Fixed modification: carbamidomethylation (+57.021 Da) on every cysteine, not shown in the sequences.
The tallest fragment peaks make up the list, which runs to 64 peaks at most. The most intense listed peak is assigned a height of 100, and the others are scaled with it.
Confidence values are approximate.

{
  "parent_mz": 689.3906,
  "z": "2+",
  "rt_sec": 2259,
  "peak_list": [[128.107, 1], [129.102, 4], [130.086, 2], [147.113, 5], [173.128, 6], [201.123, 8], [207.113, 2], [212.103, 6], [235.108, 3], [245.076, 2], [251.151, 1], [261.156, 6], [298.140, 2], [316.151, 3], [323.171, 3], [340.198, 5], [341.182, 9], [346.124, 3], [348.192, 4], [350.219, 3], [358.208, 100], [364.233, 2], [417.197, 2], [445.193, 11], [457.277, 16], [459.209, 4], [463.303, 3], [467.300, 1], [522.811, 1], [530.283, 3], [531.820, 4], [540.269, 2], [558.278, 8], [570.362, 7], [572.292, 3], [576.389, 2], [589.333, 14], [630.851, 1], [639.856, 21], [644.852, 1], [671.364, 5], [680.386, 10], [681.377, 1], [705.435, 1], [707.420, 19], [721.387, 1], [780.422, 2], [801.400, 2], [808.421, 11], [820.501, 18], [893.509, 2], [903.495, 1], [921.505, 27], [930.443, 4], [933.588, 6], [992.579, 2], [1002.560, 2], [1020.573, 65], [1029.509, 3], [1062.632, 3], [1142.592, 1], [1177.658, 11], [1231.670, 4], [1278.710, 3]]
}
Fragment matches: 147.113 -> y1 | 261.156 -> y2 | 358.208 -> y3 | 457.277 -> y4 | 570.362 -> y5 | 707.420 -> y6 | 820.501 -> y7 | 933.588 -> y8 | 467.300 -> y8^2 | 1062.632 -> y9 | 531.820 -> y9^2 | 1177.658 -> y10 | 589.333 -> y10^2 | 1278.710 -> y11 | 639.856 -> y11^2 | 201.123 -> b2 | 316.151 -> b3 | 445.193 -> b4 | 558.278 -> b5 | 671.364 -> b6 | 808.421 -> b7 | 921.505 -> b8 | 1020.573 -> b9 | 1231.670 -> b11 | 129.102 -> y1-H2O | 130.086 -> y1-NH3 | 340.198 -> y3-H2O | 341.182 -> y3-NH3 | 522.811 -> y9-H2O^2 | 630.851 -> y11-H2O^2 | 298.140 -> b3-H2O | 540.269 -> b5-H2O | 903.495 -> b8-H2O | 1002.560 -> b9-H2O | 173.128 -> a2 | 417.197 -> a4 | 530.283 -> a5 | 780.422 -> a7 | 893.509 -> a8 | 992.579 -> a9 | 680.386 -> p-H2O^2 | 212.103 -> internal PN | 245.076 -> internal DE | 251.151 -> internal LH | 346.124 -> internal TDE | 350.219 -> internal HLV | 364.233 -> internal ILH | 459.209 -> internal TDEI | 463.303 -> internal LHLV
Sequence: VTDEILHLVPNK, probability 0.99
Calculated monoisotopic mass: 1376.7664 Da
Precursor error: +0.2 ppm
Share of listed intensity explained: 93%
Bond coverage: 11 of 11
Observed mass: 1376.767 Da
Residues the ladder does not order: none

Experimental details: The sample: run type: standard. Precursor fragmentation: HCD. The peptides are synthetic standards.